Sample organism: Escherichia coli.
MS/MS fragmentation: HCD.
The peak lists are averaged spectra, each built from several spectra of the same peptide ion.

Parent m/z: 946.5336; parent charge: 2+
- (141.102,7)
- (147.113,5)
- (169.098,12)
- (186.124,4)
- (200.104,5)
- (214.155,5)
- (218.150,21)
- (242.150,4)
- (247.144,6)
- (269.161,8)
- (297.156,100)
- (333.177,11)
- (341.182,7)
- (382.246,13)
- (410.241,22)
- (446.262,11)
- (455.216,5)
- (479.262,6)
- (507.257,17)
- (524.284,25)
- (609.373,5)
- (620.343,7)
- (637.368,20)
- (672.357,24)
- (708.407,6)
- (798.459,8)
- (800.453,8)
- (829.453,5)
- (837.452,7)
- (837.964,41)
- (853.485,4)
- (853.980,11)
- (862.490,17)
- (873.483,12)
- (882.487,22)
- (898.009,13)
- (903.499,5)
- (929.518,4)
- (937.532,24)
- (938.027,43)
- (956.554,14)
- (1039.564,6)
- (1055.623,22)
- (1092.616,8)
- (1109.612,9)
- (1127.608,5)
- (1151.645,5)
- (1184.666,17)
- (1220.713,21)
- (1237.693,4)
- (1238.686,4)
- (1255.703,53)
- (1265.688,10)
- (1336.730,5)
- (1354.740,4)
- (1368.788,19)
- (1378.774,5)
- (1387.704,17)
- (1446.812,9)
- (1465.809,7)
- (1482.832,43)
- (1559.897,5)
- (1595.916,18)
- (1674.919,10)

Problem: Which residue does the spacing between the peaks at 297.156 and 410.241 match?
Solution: The peaks are 113.085 apart, matching leucine or isoleucine (L/I) with residue mass 113.084.

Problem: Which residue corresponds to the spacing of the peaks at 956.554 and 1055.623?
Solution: Measured gap 99.069 versus residue mass 99.068: a match to valine (V).

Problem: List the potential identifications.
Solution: {"PAQINIAEVRKPELDAK": "near certain, 99%"}

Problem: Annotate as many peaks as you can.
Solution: a2 = 141.102 | y1 = 147.113 | b2 = 169.098 | AQ internal = 200.104 | QI-28 internal = 214.155 | y2 = 218.150 | QI internal = 242.150 | a3 = 269.161 | b3 = 297.156 | y3 = 333.177 | a4 = 382.246 | b4 = 410.241 | y4 = 446.262 | PELD internal = 455.216 | b5-17 = 507.257 | b5 = 524.284 | a6 = 609.373 | b6-17 = 620.343 | b6 = 637.368 | y6 = 672.357 | b7 = 708.407 | y14^2 = 798.459 | y7 = 800.453 | b15-17^2 = 829.453 | b8 = 837.452 | b15^2 = 837.964 | y15-18^2 = 853.485 | y15-17^2 = 853.980 | y15^2 = 862.490 | b16^2 = 873.483 | y16^2 = 898.009 | prec-18^2 = 937.532 | prec-17^2 = 938.027 | y8 = 956.554 | y9 = 1055.623 | b10 = 1092.616 | y10 = 1184.666 | b11 = 1220.713 | y11-18 = 1237.693 | y11-17 = 1238.686 | y11 = 1255.703 | y12 = 1368.788 | b13 = 1446.812 | y13-17 = 1465.809 | y13 = 1482.832 | b14 = 1559.897 | y14 = 1595.916 | b15 = 1674.919

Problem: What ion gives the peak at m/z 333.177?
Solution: m/z 333.177 is due to y3, that is, the last 3 residues (DAK), charge 1+.

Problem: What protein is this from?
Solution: Small ribosomal subunit protein uS3 (rpsC, P0A7V3), residues 98 to 114.

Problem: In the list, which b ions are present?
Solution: b2, b3, b4, b5, b6, b7, b8, b10, b11, b13, b14, b15 and b16.